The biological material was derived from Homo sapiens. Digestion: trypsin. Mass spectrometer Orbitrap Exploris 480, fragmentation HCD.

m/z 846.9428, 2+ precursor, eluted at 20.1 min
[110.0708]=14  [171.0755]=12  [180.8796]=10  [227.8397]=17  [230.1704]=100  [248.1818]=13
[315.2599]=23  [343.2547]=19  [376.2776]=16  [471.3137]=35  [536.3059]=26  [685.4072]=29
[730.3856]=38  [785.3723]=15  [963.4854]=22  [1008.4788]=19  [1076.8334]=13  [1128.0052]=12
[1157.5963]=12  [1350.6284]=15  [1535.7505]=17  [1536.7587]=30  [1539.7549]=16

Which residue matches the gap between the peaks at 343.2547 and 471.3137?
The spacing comes out at 128.0590. That corresponds to glutamine (Q), residue mass 128.0586.

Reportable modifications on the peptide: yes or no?
Yes - a TMT 6/10/11-plex tag on the N-terminus, carbamidomethylation on C9 and a TMT 6/10/11-plex tag on K10.

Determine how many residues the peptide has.
Its length is 10 residues.

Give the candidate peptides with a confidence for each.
{"[+229.1629]-IQVDYDGHC[+57.0215]K[+229.1629]": "firm, 99%"}

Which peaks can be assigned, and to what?
110.0708: immonium H
230.1704: tag ion
315.2599: a1
343.2547: b1
376.2776: y1
471.3137: b2
536.3059: y2
685.4072: b4
730.3856: y4
1008.4788: y6
1350.6284: y9

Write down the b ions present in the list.
b1, b2 and b4.

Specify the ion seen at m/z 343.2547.
The ion b1 accounts for m/z 343.2547: the first residue (I), charge 1+.

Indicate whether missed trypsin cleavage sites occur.
Count: 0.